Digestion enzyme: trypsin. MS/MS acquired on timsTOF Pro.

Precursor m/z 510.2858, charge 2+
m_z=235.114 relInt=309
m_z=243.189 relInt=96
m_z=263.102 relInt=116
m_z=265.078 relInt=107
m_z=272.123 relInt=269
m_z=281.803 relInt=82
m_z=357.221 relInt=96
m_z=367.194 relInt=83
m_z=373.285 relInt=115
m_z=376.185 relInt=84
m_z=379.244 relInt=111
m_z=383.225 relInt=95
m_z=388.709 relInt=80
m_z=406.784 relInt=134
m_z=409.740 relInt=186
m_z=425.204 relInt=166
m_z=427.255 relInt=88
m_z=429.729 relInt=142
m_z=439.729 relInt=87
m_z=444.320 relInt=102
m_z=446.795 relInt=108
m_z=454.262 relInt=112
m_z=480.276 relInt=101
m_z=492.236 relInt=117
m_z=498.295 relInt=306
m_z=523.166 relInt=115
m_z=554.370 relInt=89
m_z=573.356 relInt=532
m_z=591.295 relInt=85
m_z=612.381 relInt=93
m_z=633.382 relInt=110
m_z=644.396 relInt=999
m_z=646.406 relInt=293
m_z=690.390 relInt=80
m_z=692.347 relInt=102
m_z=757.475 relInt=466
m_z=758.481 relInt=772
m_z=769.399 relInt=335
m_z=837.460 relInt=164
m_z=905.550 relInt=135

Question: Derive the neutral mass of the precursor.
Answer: The calculation (m/z − 1.00728) × 2 returns 1018.557 Da.

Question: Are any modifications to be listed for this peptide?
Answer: No, nothing to report.

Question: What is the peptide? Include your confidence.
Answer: DFIAEAILK (prob. 99%)

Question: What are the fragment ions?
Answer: y6 644.396, y5 573.356, y7 757.475, AEA internal 272.123, b2 263.102, y3 373.285, y7 2+ 379.244, y4 444.320, EAIL internal 427.255, b3 376.185